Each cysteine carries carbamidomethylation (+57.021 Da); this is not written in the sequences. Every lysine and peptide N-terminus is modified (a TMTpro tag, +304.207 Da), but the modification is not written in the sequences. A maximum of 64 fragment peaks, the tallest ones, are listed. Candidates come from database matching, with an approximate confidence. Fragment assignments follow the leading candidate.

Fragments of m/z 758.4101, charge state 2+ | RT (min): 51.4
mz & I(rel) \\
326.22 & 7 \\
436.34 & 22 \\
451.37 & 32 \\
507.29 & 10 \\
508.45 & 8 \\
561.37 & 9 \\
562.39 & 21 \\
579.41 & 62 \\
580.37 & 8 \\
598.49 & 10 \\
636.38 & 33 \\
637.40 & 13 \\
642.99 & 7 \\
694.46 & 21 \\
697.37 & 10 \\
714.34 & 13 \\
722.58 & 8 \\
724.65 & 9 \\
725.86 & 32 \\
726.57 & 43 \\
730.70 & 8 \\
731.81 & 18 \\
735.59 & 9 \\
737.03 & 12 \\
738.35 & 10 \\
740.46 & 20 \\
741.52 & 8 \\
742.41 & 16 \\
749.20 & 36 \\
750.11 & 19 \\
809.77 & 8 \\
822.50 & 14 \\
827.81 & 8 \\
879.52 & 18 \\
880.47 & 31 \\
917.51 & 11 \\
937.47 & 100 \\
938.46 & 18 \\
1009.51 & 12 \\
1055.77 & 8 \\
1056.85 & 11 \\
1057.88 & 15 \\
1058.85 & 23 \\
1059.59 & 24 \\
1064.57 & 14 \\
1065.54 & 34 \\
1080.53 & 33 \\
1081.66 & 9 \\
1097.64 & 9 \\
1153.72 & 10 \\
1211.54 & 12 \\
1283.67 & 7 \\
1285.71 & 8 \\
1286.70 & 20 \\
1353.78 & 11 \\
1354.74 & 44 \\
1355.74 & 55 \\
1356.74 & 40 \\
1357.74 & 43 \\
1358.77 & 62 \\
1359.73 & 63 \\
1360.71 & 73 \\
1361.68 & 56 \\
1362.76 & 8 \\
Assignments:
451.37: y1
579.41: y2
694.46: y3
880.47: y4
1009.51: y5
1080.53: y6
436.34: b1
507.29: b2
636.38: b3
822.50: b4
937.47: b5
1065.54: b6
561.37: y2-H2O
562.39: y2-NH3
749.20: p-H2O(2+)
580.37: y2 isotope
637.40: b3 isotope
938.46: b5 isotope
1081.66: y6 isotope
Likeliest peptide: MAEWDQK (prob. 99%)
PTMs: only the fixed ones
Formula: C55[13C]14H108N12[15N]4O19S
Calculated mass: 1514.8048 Da
Mass error: +0.5 ppm
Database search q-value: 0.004
Protein: Isobutyryl-CoA dehydrogenase, mitochondrial (ACAD8, Q9UKU7)
Protein positions: 64-70
Termini: one end was not made by the enzyme
Order taken from the database: none

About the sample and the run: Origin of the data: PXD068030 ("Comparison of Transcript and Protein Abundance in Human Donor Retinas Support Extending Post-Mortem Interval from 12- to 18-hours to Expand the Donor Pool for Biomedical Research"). Derived from Homo sapiens. Sample details: material: retina (macular punch inferior to fovea); mixed in multiplex: post-mortem interval 12 h and 18 h, 7 donors; fraction: high pH fraction 27% acetonitrile. Digested with trypsin. Measured on Orbitrap Eclipse (CID). Low-resolution MS/MS; allow 0.5 m/z on fragment masses.